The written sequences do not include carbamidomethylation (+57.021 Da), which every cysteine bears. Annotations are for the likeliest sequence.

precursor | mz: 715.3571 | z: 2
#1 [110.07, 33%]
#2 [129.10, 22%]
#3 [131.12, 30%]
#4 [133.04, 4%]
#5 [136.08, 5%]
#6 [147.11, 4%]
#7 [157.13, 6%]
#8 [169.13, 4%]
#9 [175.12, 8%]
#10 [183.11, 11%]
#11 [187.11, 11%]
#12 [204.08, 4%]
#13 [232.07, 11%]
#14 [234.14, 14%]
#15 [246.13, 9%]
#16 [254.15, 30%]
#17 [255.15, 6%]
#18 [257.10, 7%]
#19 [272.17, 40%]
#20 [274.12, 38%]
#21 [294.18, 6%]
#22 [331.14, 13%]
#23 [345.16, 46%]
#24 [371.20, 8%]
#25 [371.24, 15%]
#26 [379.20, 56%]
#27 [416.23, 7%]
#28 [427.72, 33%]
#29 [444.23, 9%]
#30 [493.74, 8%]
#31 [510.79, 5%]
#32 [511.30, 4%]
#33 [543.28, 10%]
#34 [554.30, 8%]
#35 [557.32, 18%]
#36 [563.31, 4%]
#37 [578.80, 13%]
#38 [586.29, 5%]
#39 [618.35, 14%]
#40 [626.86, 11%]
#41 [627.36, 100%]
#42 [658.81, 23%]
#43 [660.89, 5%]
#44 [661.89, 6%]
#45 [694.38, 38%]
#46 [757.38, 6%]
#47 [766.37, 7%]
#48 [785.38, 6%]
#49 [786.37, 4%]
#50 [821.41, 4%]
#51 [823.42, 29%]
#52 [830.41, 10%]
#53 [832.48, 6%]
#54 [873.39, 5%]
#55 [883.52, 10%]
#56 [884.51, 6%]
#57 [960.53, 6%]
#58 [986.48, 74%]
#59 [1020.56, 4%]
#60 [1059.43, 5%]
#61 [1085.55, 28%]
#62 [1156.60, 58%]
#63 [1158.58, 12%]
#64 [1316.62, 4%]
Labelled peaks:
mz,ion
175.12,y1
272.17,y2
371.24,y3
557.32,y4
694.38,y5
823.42,y6
986.48,y7
493.74,y7++
1085.55,y8
543.28,y8++
1156.60,y9
578.80,y9++
1316.62,y10
658.81,y10++
274.12,b2
345.16,b3
444.23,b4
873.39,b7
255.15,y2-NH3
246.13,a2
416.23,a4
204.08,int. CA-CO
232.07,int. CA
331.14,int. CAV
110.07,immonium H
133.04,immonium C(cam)
136.08,immonium Y
Call: LCAVYEHWVPR
Estimated probability: 0.99
Mods: only the fixed ones | Chemical formula: C66H96N18O16S | Calculated monoisotopic mass: 1428.6972 Da | Mass error: +1.7 ppm | Share of listed intensity explained: 53% | Bonds covered: 10 of 10 | From protein: UDP-glucose 6-dehydrogenase (UGDH, O60701) | Position in protein: 195-205 | Observed mass: 1428.700 Da

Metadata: Sampled organism(s): Homo sapiens. Sample conditions: run type: fraction series; strain: MHCC97H; material: cells; health: hepatocellular carcinoma; method: Q Exactive, data-dependent LC-MS/MS; fraction: fraction 13. Fragmentation mode: HCD.